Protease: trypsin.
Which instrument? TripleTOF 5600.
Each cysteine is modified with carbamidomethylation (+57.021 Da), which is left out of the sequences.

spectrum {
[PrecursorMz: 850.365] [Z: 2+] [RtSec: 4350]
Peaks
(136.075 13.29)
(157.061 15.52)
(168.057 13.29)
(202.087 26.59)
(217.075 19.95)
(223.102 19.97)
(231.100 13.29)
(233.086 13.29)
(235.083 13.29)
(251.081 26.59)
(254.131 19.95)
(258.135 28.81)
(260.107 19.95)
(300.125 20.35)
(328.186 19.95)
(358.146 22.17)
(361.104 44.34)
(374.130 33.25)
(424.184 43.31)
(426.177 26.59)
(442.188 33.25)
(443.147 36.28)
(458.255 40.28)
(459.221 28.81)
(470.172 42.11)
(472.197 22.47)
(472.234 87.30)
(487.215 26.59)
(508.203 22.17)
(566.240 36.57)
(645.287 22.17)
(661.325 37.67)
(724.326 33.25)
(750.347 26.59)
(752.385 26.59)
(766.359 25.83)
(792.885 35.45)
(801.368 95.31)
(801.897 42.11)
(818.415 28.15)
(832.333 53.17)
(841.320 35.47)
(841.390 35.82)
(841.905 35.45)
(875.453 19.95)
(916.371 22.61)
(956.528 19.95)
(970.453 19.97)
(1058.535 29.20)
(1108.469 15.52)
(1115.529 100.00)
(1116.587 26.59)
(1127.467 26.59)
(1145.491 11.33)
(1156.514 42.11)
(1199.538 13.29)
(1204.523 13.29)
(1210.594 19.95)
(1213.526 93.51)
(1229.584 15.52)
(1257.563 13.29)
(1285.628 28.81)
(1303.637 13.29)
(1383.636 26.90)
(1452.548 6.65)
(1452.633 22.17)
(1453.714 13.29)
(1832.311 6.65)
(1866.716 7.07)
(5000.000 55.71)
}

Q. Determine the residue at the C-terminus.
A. K, lysine.

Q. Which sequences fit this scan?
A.
1) NSDGLGGEWEVLS(+79.97)EK [99%]

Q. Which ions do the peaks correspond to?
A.
mz,ion
443.147,y3
1156.514,y9
1213.526,y10
1383.636,y12
374.130,b4
487.215,b5
916.371,b9
1257.563,b12
458.255,y4-98
1058.535,y9-98
1115.529,y10-98
1285.628,y12-98
1127.467,b11-17
459.221,a5
1229.584,a12
801.368,parent-98^2+

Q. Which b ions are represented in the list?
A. b4, b5, b9 and b12.